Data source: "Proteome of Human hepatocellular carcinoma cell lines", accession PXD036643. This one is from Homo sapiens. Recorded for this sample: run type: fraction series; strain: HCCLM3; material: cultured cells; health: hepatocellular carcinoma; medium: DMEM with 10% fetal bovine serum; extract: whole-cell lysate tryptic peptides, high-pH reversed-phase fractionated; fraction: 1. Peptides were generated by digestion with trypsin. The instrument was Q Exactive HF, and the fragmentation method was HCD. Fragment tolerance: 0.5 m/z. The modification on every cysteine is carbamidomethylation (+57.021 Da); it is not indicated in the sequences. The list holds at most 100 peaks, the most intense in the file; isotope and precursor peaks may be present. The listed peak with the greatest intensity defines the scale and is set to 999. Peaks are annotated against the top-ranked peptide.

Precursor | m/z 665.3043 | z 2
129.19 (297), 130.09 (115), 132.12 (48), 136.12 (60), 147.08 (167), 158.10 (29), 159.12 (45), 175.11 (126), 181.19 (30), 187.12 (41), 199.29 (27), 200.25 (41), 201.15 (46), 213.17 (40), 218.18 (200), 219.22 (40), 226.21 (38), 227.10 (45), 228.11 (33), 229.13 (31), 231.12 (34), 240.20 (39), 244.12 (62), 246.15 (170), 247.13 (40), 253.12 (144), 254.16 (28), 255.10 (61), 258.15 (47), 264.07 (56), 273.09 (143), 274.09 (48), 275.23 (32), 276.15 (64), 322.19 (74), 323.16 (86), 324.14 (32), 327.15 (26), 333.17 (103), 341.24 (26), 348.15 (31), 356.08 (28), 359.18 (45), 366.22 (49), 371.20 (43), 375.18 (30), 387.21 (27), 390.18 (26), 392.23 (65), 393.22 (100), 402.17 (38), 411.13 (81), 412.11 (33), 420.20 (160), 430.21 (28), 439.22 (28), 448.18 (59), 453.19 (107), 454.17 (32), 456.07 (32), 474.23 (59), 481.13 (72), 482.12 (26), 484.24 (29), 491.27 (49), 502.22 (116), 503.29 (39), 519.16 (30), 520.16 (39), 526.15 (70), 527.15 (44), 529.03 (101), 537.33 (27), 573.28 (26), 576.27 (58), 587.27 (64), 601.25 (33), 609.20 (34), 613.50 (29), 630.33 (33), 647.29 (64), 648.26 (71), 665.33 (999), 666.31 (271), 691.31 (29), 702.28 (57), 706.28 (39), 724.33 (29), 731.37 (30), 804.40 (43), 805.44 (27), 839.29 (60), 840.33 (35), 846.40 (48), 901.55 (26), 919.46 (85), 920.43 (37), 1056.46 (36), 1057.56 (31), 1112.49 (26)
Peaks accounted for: y1 +K = 147.08 | y2 +A = 218.18 | y3 +N(deam) = 333.17 | y4 +D = 448.18 | y5 +K = 576.27 | y6 +D = 691.31 | y7 +I = 804.40 | y8 +D = 919.46 | y9 +H = 1056.46 | y9++ = 529.03 | b2 +SW = 274.09 | b3 +H = 411.13 | b4 +D = 526.15 | b9 = 1112.49 | y2-NH3 = 201.15 | y4-H2O = 430.21 | b3-H2O = 393.22 | a2 = 246.15 | Imm-W = 159.12 | y7 M+1 = 805.44 | y8 M+1 = 920.43
Best hit: SWHDIDKDN(deam)AK
Chance of being right: 0.99
PTMs: deamidation on N9
Intensity explained: 23%
Bonds covered: 9 of 10
Protein: Protein transport protein Sec23A (SEC23A, Q15436)